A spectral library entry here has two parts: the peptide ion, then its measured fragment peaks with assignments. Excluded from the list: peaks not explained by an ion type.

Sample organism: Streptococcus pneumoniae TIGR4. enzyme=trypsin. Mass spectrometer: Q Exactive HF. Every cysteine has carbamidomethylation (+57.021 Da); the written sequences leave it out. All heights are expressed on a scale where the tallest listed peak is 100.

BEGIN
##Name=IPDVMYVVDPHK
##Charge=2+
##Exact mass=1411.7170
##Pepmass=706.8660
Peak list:
110.0713;11 [imm. H], 147.1117;8 [y1],
183.1473;9 [a2], 207.1237;8 [int(PH-CO)],
211.1417;12 [b2], 213.0865;60 [int(PD)],
235.1183;65 [int(PH)], 266.1580;7 [y2-H2O],
284.1669;27 [y2], 312.1550;58 [int(PDV)],
326.1690;20 [b3], 363.2116;17 [y3-H2O],
381.2232;100 [y3], 425.2422;8 [b4],
443.1919;20 [int(PDVM)], 496.2442;9 [y4],
606.2581;15 [int(PDVMY)], 694.3829;11 [y6],
857.4402;20 [y7], 988.4863;15 [y8]
END
Reliability: near certain, 99%

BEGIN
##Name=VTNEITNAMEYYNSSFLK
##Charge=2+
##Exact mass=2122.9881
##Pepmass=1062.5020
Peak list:
216.0992;60 [int(TN)], 244.0932;66 [int(NE)],
315.1674;26 [b3], 345.1423;79 [int(TNE)],
357.1759;26 [int(NEI)], 407.2635;25 [y3],
427.1791;25 [b4-NH3], 444.2040;100 [b4],
695.3704;60 [y6], 858.4208;36 [y7],
1021.4955;62 [y8], 1150.5435;42 [y9],
1281.5630;51 [y10], 1352.6451;36 [y11],
1567.7230;43 [y13]
END
Reliability: near certain, 99%

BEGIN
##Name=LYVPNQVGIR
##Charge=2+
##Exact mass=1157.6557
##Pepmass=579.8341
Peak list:
86.0971;26 [imm. L/I], 136.0758;45 [imm. Y],
175.1182;14 [y1], 249.1606;98 [a2],
277.1519;75 [b2], 345.2265;8 [y3],
392.2228;20 [y7++], 686.3859;16 [y6],
783.4447;100 [y7], 882.5068;18 [y8]
END
Reliability: near certain, 99%

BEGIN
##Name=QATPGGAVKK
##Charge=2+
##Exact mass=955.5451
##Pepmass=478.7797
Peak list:
70.0658;32 [imm. P], 72.0815;12 [imm. V],
74.0614;32 [imm. T], 129.1034;100 [y1-H2O],
130.0882;34 [y1-NH3], 147.1131;41 [y1],
172.1084;28 [a2], 173.0932;7 [int(AT)],
182.0928;29 [b2-H2O], 183.0742;16 [b2-NH3],
200.1031;30 [b2], 212.1016;5 [int(PGG)],
228.1715;6 [int(VK)], 275.2086;24 [y2],
283.1399;54 [b3-H2O], 284.1251;26 [b3-NH3],
301.1507;11 [b3], 328.7087;59 [y7++],
374.2741;7 [y3], 382.2074;25 [int(PGGAV)],
469.7744;22 [p-H2O++], 470.2675;17 [p-NH3++],
510.3033;11 [int(PGGAVK)], 559.3566;24 [y6],
565.2725;11 [b7-H2O], 656.4091;39 [y7],
757.4494;8 [y8]
END
Reliability: near certain, 99%

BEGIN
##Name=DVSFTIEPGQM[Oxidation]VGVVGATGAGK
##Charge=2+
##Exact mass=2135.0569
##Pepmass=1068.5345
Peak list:
204.1371;23 [y2], 235.1065;19 [int(SF)],
249.1259;15 [int(FT)], 284.1247;35 [b3-H2O],
302.1341;22 [b3], 318.1444;46 [int(SFT-H2O)],
332.1958;38 [y4], 336.1573;28 [int(SFT)],
431.1987;40 [b4-H2O], 433.2386;19 [y5],
529.2444;31 [int(PGQM[Oxidation]V)], 532.2414;42 [b5-H2O],
550.2559;21 [b5], 561.2965;56 [y7],
660.3691;60 [y8], 816.4591;57 [y10],
915.5342;26 [y11], 1280.6954;80 [y15-CH4SO],
1344.6785;100 [y15], 1473.7117;21 [y16]
END
Reliability: near certain, 98%